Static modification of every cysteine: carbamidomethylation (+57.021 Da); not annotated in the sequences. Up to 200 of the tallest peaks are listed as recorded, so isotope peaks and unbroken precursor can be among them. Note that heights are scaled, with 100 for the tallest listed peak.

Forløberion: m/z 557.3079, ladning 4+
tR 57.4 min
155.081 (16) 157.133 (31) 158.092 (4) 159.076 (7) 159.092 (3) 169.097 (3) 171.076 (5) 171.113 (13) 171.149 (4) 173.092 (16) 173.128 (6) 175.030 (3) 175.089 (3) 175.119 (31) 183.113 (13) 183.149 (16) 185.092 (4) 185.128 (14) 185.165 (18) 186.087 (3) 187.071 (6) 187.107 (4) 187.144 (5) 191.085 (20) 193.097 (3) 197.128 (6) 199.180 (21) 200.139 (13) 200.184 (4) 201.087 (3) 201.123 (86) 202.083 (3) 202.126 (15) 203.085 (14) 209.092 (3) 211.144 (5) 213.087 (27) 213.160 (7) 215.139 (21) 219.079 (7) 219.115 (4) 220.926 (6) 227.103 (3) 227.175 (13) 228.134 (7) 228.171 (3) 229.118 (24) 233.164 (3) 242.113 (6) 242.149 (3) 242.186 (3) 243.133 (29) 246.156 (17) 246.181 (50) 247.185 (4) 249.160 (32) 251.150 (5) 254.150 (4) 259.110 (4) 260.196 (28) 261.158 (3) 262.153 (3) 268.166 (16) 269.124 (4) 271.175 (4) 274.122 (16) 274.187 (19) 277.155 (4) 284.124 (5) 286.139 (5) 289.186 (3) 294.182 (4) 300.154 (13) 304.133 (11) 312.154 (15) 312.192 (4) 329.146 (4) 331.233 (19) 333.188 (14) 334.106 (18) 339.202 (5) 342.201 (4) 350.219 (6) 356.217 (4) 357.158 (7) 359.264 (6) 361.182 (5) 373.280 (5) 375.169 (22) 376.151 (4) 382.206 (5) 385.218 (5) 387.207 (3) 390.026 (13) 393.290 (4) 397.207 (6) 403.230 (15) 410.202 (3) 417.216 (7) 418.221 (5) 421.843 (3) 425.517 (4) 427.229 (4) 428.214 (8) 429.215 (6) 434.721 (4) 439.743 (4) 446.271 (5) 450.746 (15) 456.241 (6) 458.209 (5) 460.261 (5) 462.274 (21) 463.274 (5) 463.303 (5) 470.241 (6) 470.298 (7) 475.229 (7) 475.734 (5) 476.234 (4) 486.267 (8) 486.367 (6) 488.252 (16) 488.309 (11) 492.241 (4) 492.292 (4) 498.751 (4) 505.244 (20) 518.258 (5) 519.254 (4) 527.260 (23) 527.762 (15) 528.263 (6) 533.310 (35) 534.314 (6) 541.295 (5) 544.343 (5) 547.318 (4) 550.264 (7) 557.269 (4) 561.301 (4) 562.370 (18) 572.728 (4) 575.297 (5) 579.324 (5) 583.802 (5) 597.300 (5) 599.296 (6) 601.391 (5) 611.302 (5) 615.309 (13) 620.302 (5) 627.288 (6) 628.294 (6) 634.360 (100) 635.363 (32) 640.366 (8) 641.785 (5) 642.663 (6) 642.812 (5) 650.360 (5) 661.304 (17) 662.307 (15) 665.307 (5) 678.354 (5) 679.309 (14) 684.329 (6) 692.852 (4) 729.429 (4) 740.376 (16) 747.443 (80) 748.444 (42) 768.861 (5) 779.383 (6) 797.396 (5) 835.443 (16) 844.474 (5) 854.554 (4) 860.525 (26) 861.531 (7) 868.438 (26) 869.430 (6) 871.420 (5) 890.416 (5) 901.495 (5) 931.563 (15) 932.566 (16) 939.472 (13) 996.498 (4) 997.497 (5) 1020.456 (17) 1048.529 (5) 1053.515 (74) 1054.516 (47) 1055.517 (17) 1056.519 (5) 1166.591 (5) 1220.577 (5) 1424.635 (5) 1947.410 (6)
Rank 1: SMTGHLLGAAGGIEAIITAMALK (99%)
Calculated monoisotopic mass: 2225.1912 Da
Mass error: +5.1 ppm
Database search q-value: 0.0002
Source protein: 3-oxoacyl-[acyl-carrier-protein] synthase 2 (fabF, L7VRH8)
Position in protein: 335-357
Measured neutral mass: 2225.202 Da
Order taken from the database: S1-M2, T3-L6, L22-K23
Identified fragments:
m/z 260.196: y2 +LK
m/z 331.233: y3 +A
m/z 462.274: y4 +M
m/z 533.310: y5 +A
m/z 634.360: y6 +T
m/z 747.443: y7 +I
m/z 860.525: y8 +I
m/z 931.563: y9 +A
m/z 219.079: b2 +SM
m/z 627.288: b6
m/z 740.376: b7 +L
m/z 797.396: b8 +G
m/z 868.438: b9 +A
m/z 434.721: b9^2+
m/z 939.472: b10 +A
m/z 470.241: b10^2+
m/z 996.498: b11 +G
m/z 498.751: b11^2+
m/z 1053.515: b12 +G
m/z 527.260: b12^2+
m/z 1166.591: b13 +I
m/z 583.802: b13^2+
m/z 242.186: y2-H2O
m/z 729.429: y7-H2O
m/z 779.383: b8-H2O
m/z 518.258: b12-H2O^2+
m/z 191.085: a2
m/z 599.296: a6
m/z 186.087: int AGG
m/z 228.134: int GGI
m/z 242.149: int LGA
m/z 274.122: int AMA
m/z 300.154: int GIE
m/z 304.133: int TAM
m/z 375.169: int TAMA
m/z 387.207: int AMAL
m/z 417.216: int ITAM
m/z 463.274: y4 isotope
m/z 527.762: b12^2+ isotope
m/z 528.263: b12^2+ 2nd isotope
m/z 534.314: y5 isotope
m/z 635.363: y6 isotope
m/z 748.444: y7 isotope
m/z 861.531: y8 isotope
m/z 932.566: y9 isotope
m/z 997.497: b11 isotope
m/z 1054.516: b12 isotope
m/z 1055.517: b12 2nd isotope
m/z 1056.519: b12 3rd isotope

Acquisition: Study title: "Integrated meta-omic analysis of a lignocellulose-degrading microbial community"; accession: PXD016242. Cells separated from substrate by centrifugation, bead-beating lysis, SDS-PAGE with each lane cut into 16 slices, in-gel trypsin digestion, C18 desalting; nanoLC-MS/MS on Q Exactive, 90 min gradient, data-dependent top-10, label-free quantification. Conditions of this sample: organism: SEM1b microbial consortium (Ruminiclostridium thermocellum, Coprothermobacter proteolyticus, Methanothermobacter thermautotrophicus and others); material: cells from culture; medium: spruce cellulose medium; time: 13 h. The digesting enzyme was trypsin. Run on Q Exactive, fragmented with HCD.